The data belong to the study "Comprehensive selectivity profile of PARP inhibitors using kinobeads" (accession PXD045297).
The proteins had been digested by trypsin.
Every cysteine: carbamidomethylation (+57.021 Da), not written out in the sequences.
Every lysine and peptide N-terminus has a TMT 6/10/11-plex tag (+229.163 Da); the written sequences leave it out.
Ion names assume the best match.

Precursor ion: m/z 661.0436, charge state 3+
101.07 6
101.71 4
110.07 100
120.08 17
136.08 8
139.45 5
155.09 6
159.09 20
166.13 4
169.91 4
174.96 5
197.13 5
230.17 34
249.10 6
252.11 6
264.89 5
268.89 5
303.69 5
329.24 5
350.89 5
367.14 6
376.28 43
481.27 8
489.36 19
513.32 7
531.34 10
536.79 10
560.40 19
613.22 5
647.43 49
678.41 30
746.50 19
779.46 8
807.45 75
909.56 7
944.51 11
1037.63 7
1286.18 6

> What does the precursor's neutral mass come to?
1980.109 Da, found by subtracting 1.00728 from the m/z and multiplying the difference by 3.

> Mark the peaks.
y1 376.28
y2 489.36
y3 560.40
y4 647.43
y5 746.50
y6 909.56
y7 1037.63
b1 329.24
b3 531.34
b4 678.41
b5 807.45
b6 944.51
b7^2+ 536.79
b3-H2O 513.32
a5 779.46
Imm-Q 101.07
Imm-H 110.07
Imm-F 120.08
Imm-Y 136.08
whole tag 230.17

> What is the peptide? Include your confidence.
VTTFEHQYVSAIK (almost certain, 99%)

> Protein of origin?
Guanine nucleotide-binding protein subunit alpha-11 (GNA11, P29992), residues 121 to 133.

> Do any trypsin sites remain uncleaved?
No.